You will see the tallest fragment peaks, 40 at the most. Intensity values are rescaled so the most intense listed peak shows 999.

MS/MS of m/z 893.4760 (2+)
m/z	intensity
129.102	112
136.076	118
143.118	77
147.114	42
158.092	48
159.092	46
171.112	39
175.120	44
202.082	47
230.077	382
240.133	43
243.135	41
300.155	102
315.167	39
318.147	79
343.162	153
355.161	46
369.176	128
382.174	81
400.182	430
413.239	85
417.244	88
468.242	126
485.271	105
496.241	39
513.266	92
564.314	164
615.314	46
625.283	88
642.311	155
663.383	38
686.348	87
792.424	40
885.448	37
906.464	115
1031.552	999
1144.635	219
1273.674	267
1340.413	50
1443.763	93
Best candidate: [Carbamidomethyl]-GDLGIEIPAAEVFAAQK (prob. 0.65) / GD[Carbamidomethyl]LGIEIPAAEVFAAQK (prob. 0.10)
Positional isomers that this scan does not fully resolve.
Neutral mass: 1784.937 Da
Peak identities for the first candidate: 147.114 (y1), 417.244 (y4), 564.314 (y5), 663.383 (y6), 792.424 (y7), 1031.552 (y10), 1144.635 (y11), 1273.674 (y12), 230.077 (b2), 343.162 (b3), 400.182 (b4), 513.266 (b5), 642.311 (b6), 129.102 (y1-H2O), 382.174 (b4-H2O), 202.082 (a2), 315.167 (a3), 485.271 (a5), 143.118 (int. LG-CO), 171.112 (int. LG), 240.133 (int. PAA), 243.135 (int. IE), 300.155 (int. GIE), 369.176 (int. PAAE), 413.239 (int. LGIE), 468.242 (int. PAAEV), 615.314 (int. PAAEVF)

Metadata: The sample derives from Verticillium dahliae JR2. Recorded for this sample: strain: JR2; material: mycelium; medium: potato dextrose medium; time: 72 h growth; extract: GFP-Trap affinity pull-down. Peptides were generated by digestion with trypsin. Which instrument? Q Exactive HF. Note that fragments of known charge are reported as if singly charged.